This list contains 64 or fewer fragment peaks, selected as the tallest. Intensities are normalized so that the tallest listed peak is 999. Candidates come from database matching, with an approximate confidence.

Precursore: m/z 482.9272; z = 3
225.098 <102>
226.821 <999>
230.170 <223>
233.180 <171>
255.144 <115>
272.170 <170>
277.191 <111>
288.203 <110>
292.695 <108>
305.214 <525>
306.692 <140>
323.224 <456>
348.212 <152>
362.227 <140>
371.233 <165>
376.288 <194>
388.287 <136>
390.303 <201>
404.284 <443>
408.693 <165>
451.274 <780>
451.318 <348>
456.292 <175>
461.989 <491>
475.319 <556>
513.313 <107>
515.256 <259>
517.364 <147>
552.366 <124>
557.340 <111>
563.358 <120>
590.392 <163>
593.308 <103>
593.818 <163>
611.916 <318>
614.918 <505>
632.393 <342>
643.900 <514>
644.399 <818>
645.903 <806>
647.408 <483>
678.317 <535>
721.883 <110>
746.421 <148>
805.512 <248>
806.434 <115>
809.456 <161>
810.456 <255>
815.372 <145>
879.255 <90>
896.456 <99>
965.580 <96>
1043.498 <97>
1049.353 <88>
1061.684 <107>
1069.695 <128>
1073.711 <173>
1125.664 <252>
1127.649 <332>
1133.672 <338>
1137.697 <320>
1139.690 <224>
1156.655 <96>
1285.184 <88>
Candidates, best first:
1. [TMTpro]-VIDHYENPR (fairly confident)
Formula: C58[13C]7H100N16[15N]2O19
Calculated monoisotopic mass: 1445.7588 Da
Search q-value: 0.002
Precursor neutral mass: 1445.760 Da
What each peak is: 255.144 [y2-17] | 272.170 [y2] | 305.214 [cleaved tag] | 376.288 [a1] | 404.284 [b1] | 515.256 [y4] | 517.364 [b2] | 632.393 [b3] | 678.317 [y5] | 815.372 [y6] | 1043.498 [y8]

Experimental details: Enzymatic digestion was performed using trypsin. Data were collected on Orbitrap Fusion Lumos.